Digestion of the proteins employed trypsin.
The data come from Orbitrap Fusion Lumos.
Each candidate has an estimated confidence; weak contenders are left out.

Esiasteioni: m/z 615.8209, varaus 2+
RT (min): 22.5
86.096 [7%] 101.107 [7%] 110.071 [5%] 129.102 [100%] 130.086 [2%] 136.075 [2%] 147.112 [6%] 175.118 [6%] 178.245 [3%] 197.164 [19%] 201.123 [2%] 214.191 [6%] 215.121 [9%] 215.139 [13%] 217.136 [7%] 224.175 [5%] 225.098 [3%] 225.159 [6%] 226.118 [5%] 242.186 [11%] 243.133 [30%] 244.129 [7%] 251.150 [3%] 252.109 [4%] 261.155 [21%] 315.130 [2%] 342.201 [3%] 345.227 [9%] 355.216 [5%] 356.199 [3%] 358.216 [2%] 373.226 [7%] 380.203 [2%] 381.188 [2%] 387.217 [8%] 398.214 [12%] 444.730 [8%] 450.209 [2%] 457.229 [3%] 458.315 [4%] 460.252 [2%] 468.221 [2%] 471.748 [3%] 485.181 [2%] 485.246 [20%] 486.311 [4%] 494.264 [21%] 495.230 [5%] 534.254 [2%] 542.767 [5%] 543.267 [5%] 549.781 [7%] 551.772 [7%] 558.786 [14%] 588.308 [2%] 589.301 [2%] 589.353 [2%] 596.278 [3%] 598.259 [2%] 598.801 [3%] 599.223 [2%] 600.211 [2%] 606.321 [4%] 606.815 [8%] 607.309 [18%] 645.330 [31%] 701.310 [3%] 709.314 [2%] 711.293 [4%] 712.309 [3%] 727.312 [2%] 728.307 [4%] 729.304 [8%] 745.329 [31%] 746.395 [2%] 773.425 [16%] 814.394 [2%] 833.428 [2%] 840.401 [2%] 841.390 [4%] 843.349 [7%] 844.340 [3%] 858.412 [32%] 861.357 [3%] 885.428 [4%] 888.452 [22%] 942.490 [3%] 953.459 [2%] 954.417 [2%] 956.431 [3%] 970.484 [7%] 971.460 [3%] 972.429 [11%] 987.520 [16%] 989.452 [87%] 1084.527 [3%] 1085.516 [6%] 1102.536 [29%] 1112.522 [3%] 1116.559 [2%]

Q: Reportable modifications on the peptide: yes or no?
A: Nope.

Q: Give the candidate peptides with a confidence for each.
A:
1. KIMLMESHNK (0.99)

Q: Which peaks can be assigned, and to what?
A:
m/z 129.102: y1-H2O
m/z 989.452: y8
m/z 858.412: y7
m/z 745.329: y6
m/z 1102.536: y9
m/z 261.155: y2
m/z 485.246: y4
m/z 607.309: p-NH3++
m/z 398.214: y3
m/z 972.429: y8-NH3
m/z 242.186: b2
m/z 606.815: p-H2O++
m/z 373.226: b3
m/z 244.129: y2-NH3
m/z 101.107: a1
m/z 970.484: b8
m/z 551.772: y9++
m/z 86.096: immonium L/I
m/z 214.191: a2
m/z 1085.516: y9-NH3
m/z 147.112: y1
m/z 225.159: b2-NH3
m/z 543.267: b9++ isotope
m/z 224.175: b2-H2O
m/z 110.071: immonium H
m/z 355.216: b3-H2O
m/z 542.767: b9++
m/z 495.230: y8++
m/z 458.315: a4
m/z 841.390: y7-NH3
m/z 728.307: y6-NH3
m/z 486.311: b4
m/z 252.109: int HN
m/z 356.199: b3-NH3
m/z 225.098: int SH
m/z 942.490: a8
m/z 1084.527: b9
m/z 596.278: y5-H2O
m/z 833.428: b7
m/z 485.181: int MESH
m/z 381.188: y3-NH3
m/z 746.395: b6
m/z 727.312: y6-H2O
m/z 380.203: y3-H2O
m/z 534.254: b9-NH3++
m/z 953.459: b8-NH3
m/z 130.086: y1-NH3
m/z 358.216: int IML
m/z 840.401: y7-H2O
m/z 468.221: y4-NH3

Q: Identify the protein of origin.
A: Uncharacterized protein (CTI16_00195, A0AAJ3RGZ3), residues 217 to 226; it is shared, with other genes numbering 4.